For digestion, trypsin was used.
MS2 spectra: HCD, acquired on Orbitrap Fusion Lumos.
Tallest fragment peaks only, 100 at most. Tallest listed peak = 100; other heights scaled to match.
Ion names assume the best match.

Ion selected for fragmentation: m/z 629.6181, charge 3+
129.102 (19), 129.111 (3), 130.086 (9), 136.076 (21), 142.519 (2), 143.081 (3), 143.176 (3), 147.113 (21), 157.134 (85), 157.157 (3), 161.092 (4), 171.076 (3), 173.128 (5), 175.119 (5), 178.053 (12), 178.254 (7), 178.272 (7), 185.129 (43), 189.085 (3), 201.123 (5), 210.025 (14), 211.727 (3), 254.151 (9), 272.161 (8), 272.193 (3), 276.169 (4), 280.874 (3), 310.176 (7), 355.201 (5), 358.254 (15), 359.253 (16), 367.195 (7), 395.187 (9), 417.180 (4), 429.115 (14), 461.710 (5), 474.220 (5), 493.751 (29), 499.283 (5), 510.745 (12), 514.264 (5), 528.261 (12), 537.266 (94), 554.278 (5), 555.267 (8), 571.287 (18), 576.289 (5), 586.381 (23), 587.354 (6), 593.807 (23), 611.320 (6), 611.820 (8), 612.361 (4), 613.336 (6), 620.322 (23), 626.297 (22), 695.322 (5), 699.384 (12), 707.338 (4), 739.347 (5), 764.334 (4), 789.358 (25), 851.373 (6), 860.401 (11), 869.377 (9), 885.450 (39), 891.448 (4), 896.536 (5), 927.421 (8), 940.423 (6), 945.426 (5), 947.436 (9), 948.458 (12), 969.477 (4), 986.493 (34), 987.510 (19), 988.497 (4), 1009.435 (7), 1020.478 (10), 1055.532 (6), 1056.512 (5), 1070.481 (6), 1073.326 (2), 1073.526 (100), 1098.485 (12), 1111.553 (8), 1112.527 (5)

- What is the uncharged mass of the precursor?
  Mass (neutral) 1885.832 Da, computed as (m/z − 1.00728) × 3.

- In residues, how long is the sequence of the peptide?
  The peptide has 16 residues.

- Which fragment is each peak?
  175.12 = y_1, 555.27 = y_4, 626.30 = y_5, 789.36 = y_6, 395.19 = y_6 2+, 860.40 = y_7, 947.44 = y_8, 474.22 = y_8 2+, 695.32 = b_5, 869.38 = b_7, 940.42 = b_8, 1098.49 = b_10, 764.33 = b_6-H2O, 851.37 = b_7-H2O, 461.71 = b_8-H2O 2+, 1009.44 = b_9-H2O, 136.08 = imm Y

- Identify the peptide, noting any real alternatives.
  YRPYDSSASAYAENHR
Chance of being right: 0.99

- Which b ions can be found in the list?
  b5, b7, b8 and b10.

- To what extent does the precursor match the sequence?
  theoretical_mz=629.6187; error=-1.0 ppm.